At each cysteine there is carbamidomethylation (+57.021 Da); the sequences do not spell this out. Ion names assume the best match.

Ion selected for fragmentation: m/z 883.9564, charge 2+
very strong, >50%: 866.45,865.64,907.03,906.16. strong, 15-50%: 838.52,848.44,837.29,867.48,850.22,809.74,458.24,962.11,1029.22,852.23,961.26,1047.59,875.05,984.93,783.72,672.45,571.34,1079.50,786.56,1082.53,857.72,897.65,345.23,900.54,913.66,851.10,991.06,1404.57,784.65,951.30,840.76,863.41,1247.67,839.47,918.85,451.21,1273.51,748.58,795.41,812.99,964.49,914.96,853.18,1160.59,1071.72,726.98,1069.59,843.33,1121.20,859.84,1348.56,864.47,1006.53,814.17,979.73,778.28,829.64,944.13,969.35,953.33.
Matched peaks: 345.23 y3 | 458.24 y4 | 571.34 y5 | 672.45 y6 | 900.54 y8 | 1047.59 y9 | 1160.59 y10 | 1247.67 y11 | 1348.56 y12 | 748.58 y13^2 | 964.49 b9-18 | 1404.57 b13-18 | 875.05 precursor-18^2
Proposed peptide: EAAM(ox)TSLM(ox)DLTLLLGR
Conf.: firm, 99%
Competing matches: none close
Modifications: oxidation on M4 and oxidation on M8
Theoretical neutral mass: 1765.8954 Da
Explained intensity: 18%
Backbone bonds with an ion: 10 of 15
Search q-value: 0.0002
Protein's organism: Equus caballus
Precursor neutral mass: 1765.898 Da

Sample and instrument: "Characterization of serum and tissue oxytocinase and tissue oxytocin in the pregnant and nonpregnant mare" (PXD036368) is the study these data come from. The sample originates from Equus caballus. Peptides were generated by digestion with trypsin. Acquired on Orbitrap Fusion. Expect fragment mass errors of up to 0.5 m/z.